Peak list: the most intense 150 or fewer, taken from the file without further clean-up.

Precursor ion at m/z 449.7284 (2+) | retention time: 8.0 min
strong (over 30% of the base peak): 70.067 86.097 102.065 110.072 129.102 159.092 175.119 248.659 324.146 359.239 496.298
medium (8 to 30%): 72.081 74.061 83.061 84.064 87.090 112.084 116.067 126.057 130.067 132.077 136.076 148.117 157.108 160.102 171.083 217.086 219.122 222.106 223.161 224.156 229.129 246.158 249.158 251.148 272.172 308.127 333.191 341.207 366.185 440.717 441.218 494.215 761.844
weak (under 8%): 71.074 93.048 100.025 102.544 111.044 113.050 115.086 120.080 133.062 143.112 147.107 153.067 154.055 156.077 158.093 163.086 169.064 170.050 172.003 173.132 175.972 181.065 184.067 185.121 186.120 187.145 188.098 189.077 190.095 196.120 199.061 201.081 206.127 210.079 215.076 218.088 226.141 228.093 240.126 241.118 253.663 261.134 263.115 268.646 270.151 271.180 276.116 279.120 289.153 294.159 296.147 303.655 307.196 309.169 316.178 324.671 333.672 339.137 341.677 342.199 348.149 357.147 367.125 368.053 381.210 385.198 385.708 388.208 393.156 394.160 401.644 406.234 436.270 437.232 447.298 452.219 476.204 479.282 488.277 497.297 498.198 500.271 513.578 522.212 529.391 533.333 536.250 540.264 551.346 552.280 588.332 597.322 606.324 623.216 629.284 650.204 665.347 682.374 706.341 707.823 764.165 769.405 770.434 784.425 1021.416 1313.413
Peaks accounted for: 175.12 -> y1 +R, 246.16 -> y2 +A, 359.24 -> y3 +L, 496.30 -> y4 +H, 248.66 -> y4++, 682.37 -> y5 +W, 769.41 -> y6 +S, 385.20 -> y6++, 217.09 -> b2 +ES, 157.11 -> y1-H2O, 158.09 -> y1-NH3, 229.13 -> y2-NH3, 479.28 -> y4-NH3, 665.35 -> y5-NH3, 333.19 -> y5-NH3++, 522.21 -> b4-H2O, 706.34 -> b6-H2O, 440.72 -> precursor-H2O++, 251.15 -> internal HL, 296.15 -> internal WH-CO, 324.15 -> internal WH, 437.23 -> internal WHL, 86.10 -> imm L/I, 110.07 -> imm H, 112.08 -> imm R-NH3, 159.09 -> imm W, 249.16 -> y4++ isotope, 441.22 -> precursor-H2O++ isotope, 497.30 -> y4 isotope
Leading candidate: ESWHLAR
Estimated probability: 99%
Elemental formula: C40H59N13O11 | Theoretical neutral mass: 897.4457 Da | Precursor mass error: -3.8 ppm | Matched intensity: 46% | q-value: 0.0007 | Source protein: Uncharacterized protein LOC102654206 (102654206, A0A7M7GRQ1) | Protein's organism: Apis mellifera | Measured neutral mass: 897.442 Da | Peptide ends: one end was not made by the enzyme

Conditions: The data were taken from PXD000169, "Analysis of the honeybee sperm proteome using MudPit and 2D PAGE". Species sampled: Apis mellifera. Sample conditions: material: sperm; time: adult male, 2-3 weeks after emergence; method: MudPIT, strong cation exchange then C18, Agilent QTOF. The protein sample was treated with trypsin for digestion.